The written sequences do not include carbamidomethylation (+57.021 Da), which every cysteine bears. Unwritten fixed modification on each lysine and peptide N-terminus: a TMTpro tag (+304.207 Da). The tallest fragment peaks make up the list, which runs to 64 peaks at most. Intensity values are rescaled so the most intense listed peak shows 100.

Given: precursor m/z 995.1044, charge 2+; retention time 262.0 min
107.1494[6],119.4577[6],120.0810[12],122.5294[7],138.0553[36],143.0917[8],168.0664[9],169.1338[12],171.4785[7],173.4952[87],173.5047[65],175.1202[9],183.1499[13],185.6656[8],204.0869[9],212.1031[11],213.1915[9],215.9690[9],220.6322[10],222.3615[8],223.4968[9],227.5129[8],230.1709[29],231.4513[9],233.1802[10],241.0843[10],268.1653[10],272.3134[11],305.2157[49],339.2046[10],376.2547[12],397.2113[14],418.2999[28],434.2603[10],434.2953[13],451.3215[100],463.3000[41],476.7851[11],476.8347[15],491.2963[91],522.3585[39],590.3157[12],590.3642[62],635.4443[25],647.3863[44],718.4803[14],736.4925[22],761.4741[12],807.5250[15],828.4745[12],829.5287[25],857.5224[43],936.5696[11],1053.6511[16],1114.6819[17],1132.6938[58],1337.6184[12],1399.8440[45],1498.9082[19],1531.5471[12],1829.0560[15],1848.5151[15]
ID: WVGPLPVEATLAK
Estimated probability: 99%
PTMs: only the fixed ones; Error: -0.7 ppm; Explained intensity: 56%; Bonds covered: 10 of 12; Stretches of unproven order: P4-L5, P6-V7
What each peak is: 451.32 -> y1, 522.36 -> y2, 635.44 -> y3, 736.49 -> y4, 807.53 -> y5, 936.57 -> y6, 1132.69 -> y8, 1399.84 -> y11, 1498.91 -> y12, 491.30 -> b1, 590.36 -> b2, 647.39 -> b3, 857.52 -> b5, 1053.65 -> b7, 434.30 -> y1-NH3, 718.48 -> y4-H2O, 1114.68 -> y8-H2O, 463.30 -> a1, 829.53 -> a5, 268.17 -> internal-GPL, 397.21 -> internal-PVEA, 305.22 -> tag ion

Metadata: Sample source (organism): Mus musculus. Cleavage enzyme: trypsin. The instrument was Orbitrap Fusion, and the fragmentation method was HCD.